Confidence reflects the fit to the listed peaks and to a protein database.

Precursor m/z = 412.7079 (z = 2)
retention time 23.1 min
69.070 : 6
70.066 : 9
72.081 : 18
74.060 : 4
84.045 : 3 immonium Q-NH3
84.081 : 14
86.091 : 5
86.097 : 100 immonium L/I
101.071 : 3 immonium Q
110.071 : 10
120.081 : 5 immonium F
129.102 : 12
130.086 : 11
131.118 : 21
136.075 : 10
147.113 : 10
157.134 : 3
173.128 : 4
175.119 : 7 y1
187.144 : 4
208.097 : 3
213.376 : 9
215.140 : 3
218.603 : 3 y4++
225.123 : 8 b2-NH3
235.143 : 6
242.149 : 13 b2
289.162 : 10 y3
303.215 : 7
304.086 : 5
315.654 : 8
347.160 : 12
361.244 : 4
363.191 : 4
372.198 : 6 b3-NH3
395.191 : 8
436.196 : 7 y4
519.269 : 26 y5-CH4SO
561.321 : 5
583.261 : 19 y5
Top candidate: IQFM[Oxidation]GGR (confidence 0.95)
Modified residues: oxidation on M4
Elemental formula: C35H57N11O10S
Monoisotopic mass: 823.4011 Da
Error: +0.2 ppm
Intensity explained: 50%
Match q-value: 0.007
Measured neutral mass: 823.401 Da
Residues whose order the peaks leave open: I1-Q2

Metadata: Organism of origin: Maribacter sp. MAR_2009_72. Sample details: strain: MAR_2009_72 (DSM 29384); material: cells; medium: HaHa_100V with 0.3 g/L casamino acids; treatment: galactose; dose: 2 g/L; time: harvest at OD600 0.25. Enzymatic digestion was performed using trypsin. The spectra come from Q Exactive HF, and fragmentation was by HCD.